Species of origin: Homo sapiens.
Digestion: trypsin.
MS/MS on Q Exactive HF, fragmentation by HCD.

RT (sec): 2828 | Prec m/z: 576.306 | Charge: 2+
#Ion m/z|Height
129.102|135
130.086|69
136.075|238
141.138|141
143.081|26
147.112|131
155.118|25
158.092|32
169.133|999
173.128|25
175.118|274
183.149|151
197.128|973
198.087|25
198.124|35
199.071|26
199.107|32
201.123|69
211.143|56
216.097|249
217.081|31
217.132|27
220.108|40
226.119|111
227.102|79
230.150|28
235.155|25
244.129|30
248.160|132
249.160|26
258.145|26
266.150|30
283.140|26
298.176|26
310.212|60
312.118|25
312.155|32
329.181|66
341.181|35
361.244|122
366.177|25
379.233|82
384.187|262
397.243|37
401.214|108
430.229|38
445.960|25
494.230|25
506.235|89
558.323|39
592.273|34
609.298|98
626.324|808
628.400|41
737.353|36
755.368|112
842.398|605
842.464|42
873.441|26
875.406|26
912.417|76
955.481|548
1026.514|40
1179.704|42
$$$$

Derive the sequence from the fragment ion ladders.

Precursor m/z = 576.306, charge = 2+, neutral mass = 1150.597 Da.

Series: y; read from: C-terminus; start: water plus a proton (19.018):
y1 175.118: +156.100 = R
y3 401.214: +226.096 = possibly E + P
y5 626.324: +225.110 = possibly P + Q
y6 755.368: +129.044 = E
y7 842.398: +87.030 = S
y8 955.481: +113.083 = L/I
y9 1026.514: +71.033 = A
Subtract the last y ion from the whole peptide (MH+): 125.09 = V with the terminal +26.02

b series, read from the N-terminus, starting from a proton (1.007):
b2 197.128: +196.121 = possibly P + V
b3 310.212: +113.084 = L/I
b4 397.243: +87.031 = S

Putting the steps together: (+26)-VALSE[225.110][226.096]R. This is not a full sequence. Leu and Ile weigh the same, so both are written L.

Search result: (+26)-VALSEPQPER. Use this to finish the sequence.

225.110 = PQ (calculated 225.111)
226.096 = PE (calculated 226.095)
Peptide mass: 1150.598 Da (calculated).

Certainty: 85%
Ions assigned:
175.118  y1
401.214  y3
626.324  y5
755.368  y6
842.398  y7
955.481  y8
1026.514  y9
197.128  b2
310.212  b3
397.243  b4
158.092  y1-NH3
384.187  y3-NH3
609.298  y5-NH3
737.353  y6-H2O
379.233  b4-H2O
169.133  a2
173.128  int. LS-CO
198.124  int. PQ-CO
199.071  int. SE-H2O
199.107  int. EP-CO
201.123  int. LS
217.081  int. SE
226.119  int. PQ
227.102  int. EP